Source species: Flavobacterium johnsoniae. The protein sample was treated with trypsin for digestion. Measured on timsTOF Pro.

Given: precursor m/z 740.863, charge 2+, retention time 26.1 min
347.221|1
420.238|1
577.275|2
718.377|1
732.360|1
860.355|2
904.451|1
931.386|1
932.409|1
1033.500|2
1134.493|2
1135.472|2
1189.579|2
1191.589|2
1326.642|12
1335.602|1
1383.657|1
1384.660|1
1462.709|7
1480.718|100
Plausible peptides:
  PGHGVEWNEQISK | secure
Mods: none
Formula: C65H97N19O21
Calculated monoisotopic mass: 1479.7106 Da
Matched intensity: 88%
Cleavages seen: 7 of 12
Observed mass: 1479.711 Da
Order taken from the database: G4-V5, N8-Q10, I11-K13
Peak labels:
  577.275 b6
  718.377 y6
  732.360 precursor-NH3^2
  860.355 b8-NH3
  904.451 y7
  1033.500 y8
  1134.493 b10
  1189.579 y10
  1326.642 y11
  1383.657 y12
  1384.660 y12 M+1
  1480.718 precursor